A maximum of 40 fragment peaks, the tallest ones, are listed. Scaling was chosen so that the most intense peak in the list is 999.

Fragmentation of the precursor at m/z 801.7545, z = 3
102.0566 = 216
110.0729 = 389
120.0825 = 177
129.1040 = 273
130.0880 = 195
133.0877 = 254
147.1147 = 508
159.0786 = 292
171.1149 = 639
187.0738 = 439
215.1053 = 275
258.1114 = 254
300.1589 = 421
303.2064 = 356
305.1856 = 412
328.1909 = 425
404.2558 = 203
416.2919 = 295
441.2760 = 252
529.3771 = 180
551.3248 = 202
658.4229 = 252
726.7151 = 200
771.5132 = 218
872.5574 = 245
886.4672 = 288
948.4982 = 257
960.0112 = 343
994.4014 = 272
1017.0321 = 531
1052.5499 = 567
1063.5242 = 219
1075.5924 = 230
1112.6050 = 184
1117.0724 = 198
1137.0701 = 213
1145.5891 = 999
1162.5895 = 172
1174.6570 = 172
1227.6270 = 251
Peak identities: y21++ = 1145.59; b2+ = 171.11; y19++ = 1052.55; y18++ = 1017.03; y1+ = 147.11; GE internal = 187.07; b3+ = 300.16; y3+ = 303.21; y17++ = 960.01; y4+ = 416.29; GE-CO internal = 159.08; y16++ = 886.47; y1-H2O+ = 129.10; GEA internal = 258.11; y6+ = 658.42; y8+ = 872.56; y7+ = 771.51; imm E = 102.06; y21-NH3++ = 1137.07; y20++ = 1117.07; y1-NH3+ = 130.09; y5+ = 529.38; imm F = 120.08
Peptide candidates: {"IGEANFDRLGNDNDTLEILGVK": "firm"}
Elemental formula: C103H167N29O37
Bond coverage: 13 of 21
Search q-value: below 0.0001
Protein match: HPr kinase/phosphorylase (hprK, A0AB35FYP4)
Residues: 240-261
Taxon: Leuconostoc gelidum
Precursor neutral mass: 2402.242 Da
Probably co-isolated: DVLLVDPM[Oxidation]LATGGSAK/2 at m/z 801.94, with b2+ = 215.11; y3+ = 305.19; b3+ = 328.19; b4+ = 441.28; y10+ = 948.50; y11+ = 1063.52; y12+ = 1162.59

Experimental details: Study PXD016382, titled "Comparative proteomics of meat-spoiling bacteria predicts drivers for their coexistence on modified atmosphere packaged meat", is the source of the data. The sample: material: bacterial cells; medium: meat simulation medium; time: exponential growth phase. enzyme=trypsin. Spectra were acquired by HCD fragmentation; the instrument was Q Exactive HF-X.